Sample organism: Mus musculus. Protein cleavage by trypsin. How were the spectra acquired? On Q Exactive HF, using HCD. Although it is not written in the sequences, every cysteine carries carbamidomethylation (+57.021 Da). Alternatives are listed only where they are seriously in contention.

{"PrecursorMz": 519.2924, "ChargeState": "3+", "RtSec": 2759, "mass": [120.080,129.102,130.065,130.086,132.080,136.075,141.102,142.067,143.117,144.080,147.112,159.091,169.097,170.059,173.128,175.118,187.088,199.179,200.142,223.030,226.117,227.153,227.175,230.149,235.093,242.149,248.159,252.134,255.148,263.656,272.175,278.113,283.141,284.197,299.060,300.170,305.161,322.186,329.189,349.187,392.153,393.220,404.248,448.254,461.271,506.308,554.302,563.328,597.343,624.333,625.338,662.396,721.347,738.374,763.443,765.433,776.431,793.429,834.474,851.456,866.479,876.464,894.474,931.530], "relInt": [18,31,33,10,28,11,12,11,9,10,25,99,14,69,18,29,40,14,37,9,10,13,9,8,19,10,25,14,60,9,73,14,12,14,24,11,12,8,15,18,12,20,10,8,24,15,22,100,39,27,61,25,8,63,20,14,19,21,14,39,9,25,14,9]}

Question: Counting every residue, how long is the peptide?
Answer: 15 residues in total.

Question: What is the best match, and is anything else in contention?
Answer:
#1 TARPQAPATVGLAFR	99%

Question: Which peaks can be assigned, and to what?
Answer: 175.118 y1 | 322.186 y2 | 393.220 y3 | 506.308 y4 | 563.328 y5 | 662.396 y6 | 763.443 y7 | 834.474 y8 | 931.530 y9 | 329.189 b3 | 554.302 b5 | 625.338 b6 | 793.429 b8 | 894.474 b9 | 305.161 y2-NH3 | 876.464 b9-H2O | 597.343 a6 | 765.433 a8 | 866.479 a9 | 242.149 int. GLA | 120.080 imm(F)

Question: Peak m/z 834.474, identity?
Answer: m/z 834.474 is y8: the last 8 residues (ATVGLAFR), charge 1+.

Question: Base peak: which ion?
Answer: m/z 563.328 is due to y5, that is, the last 5 residues (GLAFR), charge 1+.

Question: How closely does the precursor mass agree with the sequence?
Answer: The calculated m/z comes out at 519.2950, for an error of -4.9 ppm.

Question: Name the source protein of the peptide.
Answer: Elongin-B (Elob, P62869), residues 66 to 80.